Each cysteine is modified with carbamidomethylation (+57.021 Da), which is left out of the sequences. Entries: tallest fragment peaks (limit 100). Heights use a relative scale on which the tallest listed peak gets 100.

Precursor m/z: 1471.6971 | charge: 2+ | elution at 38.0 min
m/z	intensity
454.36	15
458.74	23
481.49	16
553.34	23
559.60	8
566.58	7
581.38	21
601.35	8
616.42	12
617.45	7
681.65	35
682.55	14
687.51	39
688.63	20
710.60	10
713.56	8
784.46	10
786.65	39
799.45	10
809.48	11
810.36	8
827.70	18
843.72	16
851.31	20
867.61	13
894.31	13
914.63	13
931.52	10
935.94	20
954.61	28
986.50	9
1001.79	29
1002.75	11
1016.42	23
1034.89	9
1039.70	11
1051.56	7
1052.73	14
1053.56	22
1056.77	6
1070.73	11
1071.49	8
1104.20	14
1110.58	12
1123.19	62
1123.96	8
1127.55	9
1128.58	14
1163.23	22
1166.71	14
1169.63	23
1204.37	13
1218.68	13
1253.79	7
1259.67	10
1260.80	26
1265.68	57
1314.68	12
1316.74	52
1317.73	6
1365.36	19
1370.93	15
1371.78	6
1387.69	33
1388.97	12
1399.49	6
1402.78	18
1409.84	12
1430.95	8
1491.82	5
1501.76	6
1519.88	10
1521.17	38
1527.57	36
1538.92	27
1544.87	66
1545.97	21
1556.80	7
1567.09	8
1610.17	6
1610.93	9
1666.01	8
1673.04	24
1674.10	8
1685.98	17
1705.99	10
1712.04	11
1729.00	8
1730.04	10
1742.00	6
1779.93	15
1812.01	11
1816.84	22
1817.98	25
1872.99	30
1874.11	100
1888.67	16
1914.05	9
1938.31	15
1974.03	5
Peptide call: GAAGSAGGAVGTGGVGSGGAGVAGGGGSGTGVAGTPEGR
ID confidence: 90%
Chemical formula: C116H192N42O48 | Mass error: -2.6 ppm | Bond coverage: 13 of 38 | Precursor neutral mass: 2941.380 Da | Order taken from the database: G1-G13, G14-V15, G18-V22, G25-S28, G29-T30, T35-R39
Marked peaks: 559.60: y5, 616.42: y6, 687.51: y7, 786.65: y8, 843.72: y9, 1001.79: y11, 1259.67: y15, 1316.74: y16, 1387.69: y17, 1729.00: y22, 1872.99: y24, 914.63: b13, 1070.73: b15, 1127.55: b16, 1128.58: y13-NH3, 454.36: b7-H2O, 681.65: b10-H2O, 1052.73: b15-H2O, 1253.79: b18-H2O, 1666.01: b24-H2O, 1779.93: b26-H2O, 682.55: b10-H2O 13C, 688.63: y7 13C, 1002.75: y11 13C, 1317.73: y16 13C, 1730.04: y22 13C

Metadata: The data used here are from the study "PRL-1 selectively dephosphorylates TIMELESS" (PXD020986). Source organism: Drosophila melanogaster. The sample: strain: S2; material: cells, immunoprecipitated gel band. Peptides were produced with trypsin as the protease. Which instrument and fragmentation? LTQ Orbitrap Elite and CID. Expect fragment mass errors of up to 0.5 m/z.